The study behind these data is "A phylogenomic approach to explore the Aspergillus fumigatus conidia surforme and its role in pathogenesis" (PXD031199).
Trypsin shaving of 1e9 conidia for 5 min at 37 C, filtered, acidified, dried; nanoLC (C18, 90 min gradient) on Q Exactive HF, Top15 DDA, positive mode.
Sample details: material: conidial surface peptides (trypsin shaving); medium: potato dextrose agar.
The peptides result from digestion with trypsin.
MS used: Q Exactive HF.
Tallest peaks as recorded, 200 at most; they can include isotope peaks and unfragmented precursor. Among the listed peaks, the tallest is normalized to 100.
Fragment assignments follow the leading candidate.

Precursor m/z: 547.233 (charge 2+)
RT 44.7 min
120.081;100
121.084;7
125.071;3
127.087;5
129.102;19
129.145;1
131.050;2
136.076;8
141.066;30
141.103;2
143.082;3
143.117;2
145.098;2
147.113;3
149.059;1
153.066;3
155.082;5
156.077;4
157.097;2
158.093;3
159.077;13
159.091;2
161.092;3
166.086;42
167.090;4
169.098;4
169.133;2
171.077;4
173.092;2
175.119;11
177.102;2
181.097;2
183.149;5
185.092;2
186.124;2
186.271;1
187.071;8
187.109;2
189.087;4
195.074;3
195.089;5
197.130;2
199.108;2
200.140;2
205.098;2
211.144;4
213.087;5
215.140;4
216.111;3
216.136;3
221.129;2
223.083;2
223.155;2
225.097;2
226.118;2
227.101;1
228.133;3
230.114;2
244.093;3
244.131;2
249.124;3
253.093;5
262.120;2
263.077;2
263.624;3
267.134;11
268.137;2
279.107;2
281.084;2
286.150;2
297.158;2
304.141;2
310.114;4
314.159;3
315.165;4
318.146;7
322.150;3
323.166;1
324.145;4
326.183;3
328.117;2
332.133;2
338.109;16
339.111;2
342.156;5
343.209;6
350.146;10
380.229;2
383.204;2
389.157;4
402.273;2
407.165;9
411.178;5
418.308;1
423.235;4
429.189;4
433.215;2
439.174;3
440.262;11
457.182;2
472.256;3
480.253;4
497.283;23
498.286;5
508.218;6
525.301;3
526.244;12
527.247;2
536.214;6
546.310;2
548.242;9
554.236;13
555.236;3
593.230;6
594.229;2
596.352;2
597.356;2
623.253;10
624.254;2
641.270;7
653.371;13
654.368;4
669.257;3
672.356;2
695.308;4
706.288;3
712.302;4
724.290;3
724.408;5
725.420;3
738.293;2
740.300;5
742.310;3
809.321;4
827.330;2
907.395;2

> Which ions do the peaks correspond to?
y1 = 166.086 | y2 = 267.134 | y6 = 695.308 | y8 = 907.395 | b2 = 187.071 | b5 = 536.214 | b6 = 593.230 | b7 = 740.300 | b8 = 827.330 | y2-18 = 249.124 | b8-18 = 809.321 | a2 = 159.077 | a5 = 508.218 | a7 = 712.302 | int(DHG) = 310.114 | int(DPD) = 328.117 | int(HGF) = 342.156 | int(PDH) = 350.146 | int(PDHG) = 407.165 | int(HGFS) = 429.189 | int(DHGF) = 457.182 | int(PDHGF) = 554.236 | int(PDHGFS) = 641.270 | immonium F = 120.081 | immonium F+i = 121.084 | y1+i = 167.090 | y2+i = 268.137 | int(PDHGF)+i = 555.236 | b6+i = 594.229

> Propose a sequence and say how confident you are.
{"ADPDHGFSTF": "confident, 99%"}

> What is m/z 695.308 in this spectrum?
The annotation at m/z 695.308 is y6, which stands for the last 6 residues (HGFSTF), charge 1+.

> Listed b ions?
b2, b5, b6, b7 and b8.

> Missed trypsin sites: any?
No missed cleavages.

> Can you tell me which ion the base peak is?
The signal at m/z 120.081 is annotated immonium F: the immonium ion of phenylalanine.